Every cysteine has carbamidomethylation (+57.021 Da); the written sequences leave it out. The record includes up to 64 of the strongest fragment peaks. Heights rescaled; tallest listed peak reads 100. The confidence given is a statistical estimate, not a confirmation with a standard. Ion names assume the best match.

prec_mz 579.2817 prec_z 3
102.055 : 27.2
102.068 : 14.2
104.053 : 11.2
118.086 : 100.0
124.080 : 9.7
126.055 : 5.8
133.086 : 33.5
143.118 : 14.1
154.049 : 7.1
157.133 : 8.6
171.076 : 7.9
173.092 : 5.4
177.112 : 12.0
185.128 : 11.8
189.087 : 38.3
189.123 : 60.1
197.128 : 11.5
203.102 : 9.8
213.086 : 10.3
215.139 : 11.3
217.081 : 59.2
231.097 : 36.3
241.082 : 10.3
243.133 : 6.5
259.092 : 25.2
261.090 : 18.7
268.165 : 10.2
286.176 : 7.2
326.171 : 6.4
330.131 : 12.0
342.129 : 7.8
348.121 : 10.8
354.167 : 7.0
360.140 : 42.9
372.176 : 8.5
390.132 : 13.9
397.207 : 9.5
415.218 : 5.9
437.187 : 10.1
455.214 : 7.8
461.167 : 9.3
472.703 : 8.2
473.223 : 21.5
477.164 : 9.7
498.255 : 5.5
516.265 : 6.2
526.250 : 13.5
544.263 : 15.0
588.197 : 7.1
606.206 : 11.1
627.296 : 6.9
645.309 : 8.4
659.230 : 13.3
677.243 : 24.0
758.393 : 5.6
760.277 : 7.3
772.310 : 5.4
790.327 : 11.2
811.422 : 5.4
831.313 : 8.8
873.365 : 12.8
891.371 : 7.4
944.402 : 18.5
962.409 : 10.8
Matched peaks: [(118.086, "y1 +V"), (189.123, "y2 +A"), (217.081, "b2 +SE"), (348.121, "b3 +M"), (477.164, "b4 +E"), (606.206, "b5 +E"), (677.243, "b6 +A"), (790.327, "b7 +L"), (891.371, "b8 +T"), (962.409, "b9 +A"), (588.197, "b5-18"), (659.230, "b6-18"), (772.310, "b7-18"), (873.365, "b8-18"), (944.402, "b9-18"), (189.087, "a2"), (157.133, "int(AL-28)"), (173.092, "int(TA)"), (185.128, "int(AL)"), (197.128, "int(LT-18)"), (203.102, "int(TE-28)"), (213.086, "int(TE-18)"), (215.139, "int(LT)"), (231.097, "int(TE)"), (241.082, "int(EE-18)"), (243.133, "int(EL)"), (259.092, "int(EE)"), (261.090, "int(EM)"), (268.165, "int(ALT-18)"), (286.176, "int(ALT)"), (330.131, "int(EEA)"), (342.129, "int(TEE-18)"), (354.167, "int(EEL-18)"), (360.140, "int(TEE)"), (372.176, "int(EEL)"), (390.132, "int(EME)"), (415.218, "int(EALT)"), (461.167, "int(MEEA)"), (473.223, "int(ITEE)"), (102.055, "immonium E"), (104.053, "immonium M")]
Best candidate: SEMEEALTAITEELAV
Conf.: very strong
Modifications: none
Explained intensity: 77%
Bond coverage: 10 of 15
Protein match: Neurofilament medium polypeptide (NEFM, P07197)
Location: 467-482
Protein's organism: Homo sapiens
Neutral mass: 1734.823 Da
Peptide ends: one end was not made by the enzyme

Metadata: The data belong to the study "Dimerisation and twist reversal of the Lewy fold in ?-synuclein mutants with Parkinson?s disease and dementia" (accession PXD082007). Sample: Homo sapiens. Sample conditions: material: brain; extract: sarkosyl-insoluble fraction; method: label-free LC-MS/MS, Q Exactive Plus. Proteolysis: trypsin. Method used for fragmentation: HCD.